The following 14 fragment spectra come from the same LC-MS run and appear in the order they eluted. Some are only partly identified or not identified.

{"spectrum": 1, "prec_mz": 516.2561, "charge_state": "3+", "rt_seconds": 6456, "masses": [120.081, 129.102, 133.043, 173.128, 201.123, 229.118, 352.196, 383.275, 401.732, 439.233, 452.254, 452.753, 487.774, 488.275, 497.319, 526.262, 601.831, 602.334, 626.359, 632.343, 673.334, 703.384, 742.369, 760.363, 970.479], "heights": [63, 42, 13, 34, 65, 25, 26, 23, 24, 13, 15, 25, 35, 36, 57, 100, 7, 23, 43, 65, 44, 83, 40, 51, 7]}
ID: RLLNEC(cam)SFSYTR as its M+1 isotope [secure, 99%]
Calculated mass: 1544.7406 Da
Protein: UTP--glucose-1-phosphate uridylyltransferase (galU, Q88GA4)
Residues whose order the peaks leave open: R1-L3, Y10-R12
What each peak is: 120.081 is imm. F; 133.043 is imm. C(cam); 383.275 is b3; 439.233 is y3; 497.319 is b4; 526.262 is y4; 626.359 is b5; 673.334 is y5; 760.363 is y6

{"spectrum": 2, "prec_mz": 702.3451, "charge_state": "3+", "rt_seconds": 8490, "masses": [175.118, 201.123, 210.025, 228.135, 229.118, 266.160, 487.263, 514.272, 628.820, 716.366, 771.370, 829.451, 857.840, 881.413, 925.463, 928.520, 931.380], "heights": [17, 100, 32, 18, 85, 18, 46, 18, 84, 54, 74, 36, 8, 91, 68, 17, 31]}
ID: DLIGYGNNPPHPQWPGNAR as its M+2 isotope [probable, 90%]
Calculated mass: 2102.0082 Da
Protein: Allantoinase (puuE, Q88F13)
Residues whose order the peaks leave open: D1-L2, G4-Y5, G6-N8, P9-H11, P12-W14, P15-A18
What each peak is: 175.118 is y1; 201.123 is a2; 229.118 is b2; 514.272 is y5; 628.820 is y11 2+; 771.370 is y14 2+; 881.413 is y16 2+; 925.463 is y8

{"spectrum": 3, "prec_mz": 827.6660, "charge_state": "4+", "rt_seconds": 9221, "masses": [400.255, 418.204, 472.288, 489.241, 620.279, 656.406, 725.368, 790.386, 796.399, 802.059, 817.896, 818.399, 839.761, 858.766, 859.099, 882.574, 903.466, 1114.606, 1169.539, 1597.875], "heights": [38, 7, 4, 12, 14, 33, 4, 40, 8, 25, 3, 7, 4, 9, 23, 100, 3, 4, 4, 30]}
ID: RDSVIISLHC(cam)HNDRGTGIAATELGLMAGADR as its M+1 isotope [outside chance, 30%]; alternatively RDSVLISLHC(cam)HNDRGTGIAATELGLMAGADR as its M+1 isotope [outside chance, 30%]; alternatively something unlisted [uncertain, 40%]
What each peak is under the best match: 418.204 is y4; 489.241 is y5; 620.279 is y6; 725.368 is b20 3+; 790.386 is y8; 802.059 is b22 3+; 839.761 is b23 3+; 858.766 is b24 3+; 859.099 is b24 3+ iso1; 903.466 is y9

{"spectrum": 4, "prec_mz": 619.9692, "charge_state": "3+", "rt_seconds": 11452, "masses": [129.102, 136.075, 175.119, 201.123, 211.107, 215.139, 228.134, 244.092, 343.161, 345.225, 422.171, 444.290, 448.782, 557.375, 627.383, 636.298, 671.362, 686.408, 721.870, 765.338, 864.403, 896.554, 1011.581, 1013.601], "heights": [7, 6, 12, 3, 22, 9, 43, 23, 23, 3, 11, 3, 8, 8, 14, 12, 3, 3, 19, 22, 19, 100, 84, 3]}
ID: ELFTSSASGIVETLC(cam)DK as its M+1 isotope [probable, 90%]
Calculated mass: 1855.8873 Da
Protein: Orotidine 5'-phosphate decarboxylase (pyrF, Q88LW2)
Residues whose order the peaks leave open: E1-I10, T13-L14, C15-K17
What each peak is: 129.102 is y1-H2O; 215.139 is a2; 422.171 is y3; 636.298 is y5; 765.338 is y6; 864.403 is y7

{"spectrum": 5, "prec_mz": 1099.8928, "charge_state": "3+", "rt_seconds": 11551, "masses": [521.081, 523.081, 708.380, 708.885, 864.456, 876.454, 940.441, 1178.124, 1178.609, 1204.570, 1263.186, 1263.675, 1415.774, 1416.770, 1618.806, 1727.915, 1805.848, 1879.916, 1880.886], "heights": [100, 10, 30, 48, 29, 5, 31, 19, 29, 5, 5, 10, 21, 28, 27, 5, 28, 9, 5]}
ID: RDGHILVGSTLEHEGYDKTPTEVALQC(cam)LR as its M+3 isotope [uncertain, 60%]; alternatively something unlisted [uncertain, 40%]
What each peak is: 708.380 is b13 2+; 708.885 is b13 2+ iso1; 940.441 is b17 2+; 1415.774 is y12; 1416.770 is y12 iso1; 1879.916 is b17

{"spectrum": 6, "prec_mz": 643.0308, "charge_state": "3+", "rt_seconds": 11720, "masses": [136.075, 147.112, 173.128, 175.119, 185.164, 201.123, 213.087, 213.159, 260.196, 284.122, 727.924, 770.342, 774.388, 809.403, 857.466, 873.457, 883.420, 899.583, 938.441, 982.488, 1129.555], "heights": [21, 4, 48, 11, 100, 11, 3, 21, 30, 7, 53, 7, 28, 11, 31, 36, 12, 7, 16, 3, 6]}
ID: VIGSDPETDLAVLKIDLK as its M+1 isotope [probable, 90%]
Calculated mass: 1925.0721 Da
Protein: Quality control serine endoprotease DegS (degS, Q88NB1)
Residues whose order the peaks leave open: V1-I2, G3-D5, P6-L10, A11-D16
What each peak is: 147.112 is y1; 185.164 is a2; 213.087 is internal-DP; 213.159 is b2; 260.196 is y2; 727.924 is y13 2+; 857.466 is y16 2+; 899.583 is y8

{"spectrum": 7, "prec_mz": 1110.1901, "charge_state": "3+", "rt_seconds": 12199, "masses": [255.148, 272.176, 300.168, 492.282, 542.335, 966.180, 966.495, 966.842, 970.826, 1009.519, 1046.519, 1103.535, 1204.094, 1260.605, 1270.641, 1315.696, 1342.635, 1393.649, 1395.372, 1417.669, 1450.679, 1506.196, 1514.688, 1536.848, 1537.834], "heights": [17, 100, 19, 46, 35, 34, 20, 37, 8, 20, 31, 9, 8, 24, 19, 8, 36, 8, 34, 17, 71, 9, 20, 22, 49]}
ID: WLQDTYDC(cam)EVVTFTADLGQGEEVEPARAK as its M+1 isotope [uncertain, 60%]; alternatively something unlisted [uncertain, 40%]
What each peak is: 272.176 is a2; 300.168 is b2; 542.335 is y5; 1009.519 is y19 2+; 1270.641 is y12; 1342.635 is y24 2+; 1450.679 is y26 2+; 1506.196 is y27-NH3 2+; 1514.688 is y27 2+

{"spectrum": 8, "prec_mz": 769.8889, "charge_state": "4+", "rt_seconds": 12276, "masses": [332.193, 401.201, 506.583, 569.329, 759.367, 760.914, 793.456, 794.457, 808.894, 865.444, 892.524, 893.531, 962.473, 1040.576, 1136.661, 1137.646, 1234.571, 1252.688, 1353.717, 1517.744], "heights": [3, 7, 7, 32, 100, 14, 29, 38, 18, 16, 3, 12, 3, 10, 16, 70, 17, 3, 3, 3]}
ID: VKLAGMEDGFGEILVPTEEVVEMRN(deam)GQK [uncertain, 55%]; alternatively something unlisted [uncertain, 45%]
What each peak is: 332.193 is y3; 506.583 is y13 3+; 759.367 is y13 2+; 808.894 is y14 2+; 865.444 is y15 2+; 962.473 is y8; 1234.571 is b12; 1517.744 is y13

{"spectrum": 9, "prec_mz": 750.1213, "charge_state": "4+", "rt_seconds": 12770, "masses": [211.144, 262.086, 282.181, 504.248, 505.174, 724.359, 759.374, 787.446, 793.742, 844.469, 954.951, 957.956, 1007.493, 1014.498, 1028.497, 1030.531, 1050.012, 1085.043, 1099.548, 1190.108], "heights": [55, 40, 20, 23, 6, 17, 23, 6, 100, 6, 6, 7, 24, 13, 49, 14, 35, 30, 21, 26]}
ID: TC(cam)QDLPIIFDVTHALQNRDPSGAASGGR as its M+1 isotope [favoured, 70%]; alternatively TC(cam)EDLPIIFDVTHALQNRDPSGAASGGR [outside chance, 20%]
What each peak is under the best match: 211.144 is internal-LP; 262.086 is b2; 505.174 is b4; 759.374 is y9; 793.742 is y23 3+; 1028.497 is y20 2+; 1085.043 is y21 2+; 1190.108 is y23 2+

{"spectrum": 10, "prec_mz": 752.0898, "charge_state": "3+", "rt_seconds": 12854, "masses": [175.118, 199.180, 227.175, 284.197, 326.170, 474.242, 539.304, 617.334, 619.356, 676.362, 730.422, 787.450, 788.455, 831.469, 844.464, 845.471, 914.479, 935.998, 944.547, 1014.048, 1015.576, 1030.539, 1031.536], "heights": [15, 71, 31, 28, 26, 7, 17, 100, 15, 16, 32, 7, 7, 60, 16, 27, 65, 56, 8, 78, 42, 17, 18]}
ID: LLGVC(cam)FGHQLLALTLGGKAER as its M+1 isotope [probable, 90%]
Calculated mass: 2252.2463 Da
Protein: Glutamine amidotransferase, class I (PP_1842, Q88LT5)
Residues whose order the peaks leave open: C5-L11, G16-E20
What each peak is: 175.118 is y1; 199.180 is a2; 227.175 is b2; 284.197 is b3; 617.334 is y6; 676.362 is y19 3+; 730.422 is y7; 831.469 is y8; 935.998 is y17 2+; 944.547 is y9; 1014.048 is y19 2+; 1015.576 is y10

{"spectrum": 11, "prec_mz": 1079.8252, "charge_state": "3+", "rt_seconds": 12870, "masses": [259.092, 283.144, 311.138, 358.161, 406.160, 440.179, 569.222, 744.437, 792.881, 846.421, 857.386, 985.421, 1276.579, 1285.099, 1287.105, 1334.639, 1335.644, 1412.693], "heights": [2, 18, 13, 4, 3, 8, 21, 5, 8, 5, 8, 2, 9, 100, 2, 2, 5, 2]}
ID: YFEEVPQEESLWDGDC(cam)FVFDNRVTVR as its M+1 isotope [probable, 90%]
Calculated mass: 3235.4557 Da
Protein: tRNA uridine(34) hydroxylase (trhO, Q88M17)
Residues whose order the peaks leave open: Y1-F2, P6-D13, G14-D15, C16-D20, N21-R26
What each peak is: 259.092 is internal-EE; 283.144 is a2; 311.138 is b2; 358.161 is internal-EEV; 406.160 is internal-FEE; 440.179 is b3; 569.222 is b4; 744.437 is y6; 792.881 is y13 2+; 1276.579 is y21-NH3 2+; 1285.099 is y21 2+; 1334.639 is y22 2+; 1412.693 is y11

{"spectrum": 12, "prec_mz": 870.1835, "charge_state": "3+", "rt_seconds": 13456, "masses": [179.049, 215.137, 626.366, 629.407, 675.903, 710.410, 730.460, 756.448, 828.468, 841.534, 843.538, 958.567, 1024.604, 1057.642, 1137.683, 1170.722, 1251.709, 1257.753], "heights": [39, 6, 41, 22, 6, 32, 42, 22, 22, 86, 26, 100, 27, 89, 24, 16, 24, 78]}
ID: LTGMAVRVPVINVSLVDLTVNLKR as its M+1 isotope [secure, 99%]
Calculated mass: 2606.5306 Da
Protein: Glyceraldehyde-3-phosphate dehydrogenase (gapA, Q88P44)
Residues whose order the peaks leave open: L1-T2, G3-V8, P9-V10, V20-R24
What each peak is: 215.137 is b2; 626.366 is b12 2+; 629.407 is y5; 675.903 is b13 2+; 710.410 is b14-H2O 2+; 730.460 is y6; 828.468 is b8; 843.538 is y7; 958.567 is y8; 1024.604 is b10; 1057.642 is y9; 1137.683 is b11; 1170.722 is y10; 1251.709 is b12; 1257.753 is y11

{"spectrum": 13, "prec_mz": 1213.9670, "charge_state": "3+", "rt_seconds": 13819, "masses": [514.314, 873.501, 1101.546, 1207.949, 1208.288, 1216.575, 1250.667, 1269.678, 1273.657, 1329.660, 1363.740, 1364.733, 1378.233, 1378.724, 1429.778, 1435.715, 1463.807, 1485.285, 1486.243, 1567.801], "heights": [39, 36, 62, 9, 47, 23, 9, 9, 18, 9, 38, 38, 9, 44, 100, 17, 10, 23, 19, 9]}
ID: SALNGQVVDGGAGLKKGTVITDEVLDGLEHGQWFK as its M+1 isotope [uncertain, 55%]; alternatively something unlisted [uncertain, 45%]
What each peak is: 1101.546 is y9; 1207.949 is p-NH3 3+; 1208.288 is p-NH3 3+ iso1; 1216.575 is y10; 1269.678 is b26 2+; 1329.660 is y11; 1378.233 is y26 2+; 1378.724 is y26 2+ iso1; 1435.715 is y27 2+; 1485.285 is y28 2+

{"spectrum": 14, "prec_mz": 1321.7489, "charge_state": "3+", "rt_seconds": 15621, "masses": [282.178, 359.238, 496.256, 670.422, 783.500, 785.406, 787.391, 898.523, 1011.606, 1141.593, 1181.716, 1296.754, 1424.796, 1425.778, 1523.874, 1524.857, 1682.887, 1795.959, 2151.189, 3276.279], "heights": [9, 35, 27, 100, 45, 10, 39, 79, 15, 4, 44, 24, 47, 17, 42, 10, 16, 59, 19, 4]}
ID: LAPFGATEPGISSVELLLPLAM(ox)TLVQDGLLDLPTLLAR as its M+2 isotope [probable, 90%]
Calculated mass: 3960.1897 Da
Residues whose order the peaks leave open: L1-P3, F4-E8, P9-S12, S13-L17, P19-L24, G28-L29, P33-L35, L36-R38
What each peak is: 282.178 is b3; 359.238 is y3; 670.422 is y6; 783.500 is y7; 787.391 is b8; 898.523 is y8; 1011.606 is y9; 1141.593 is b12; 1181.716 is y11; 1296.754 is y12; 1424.796 is y13; 1523.874 is y14; 1682.887 is b17; 1795.959 is b18

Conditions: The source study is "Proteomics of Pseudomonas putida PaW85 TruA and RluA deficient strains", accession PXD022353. The sample comes from Pseudomonas putida KT2440. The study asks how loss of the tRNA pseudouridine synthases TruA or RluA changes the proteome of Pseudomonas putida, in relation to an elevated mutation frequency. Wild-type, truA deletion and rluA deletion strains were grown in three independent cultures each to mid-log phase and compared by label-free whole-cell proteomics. Experimental condition: strain: PaW85 (KT2440 isogenic); material: whole cells; genotype: truA deletion; medium: M9 glucose + casamino acids; time: mid-log phase. Enzymatic digestion was performed using trypsin. The instrument was LTQ Orbitrap XL.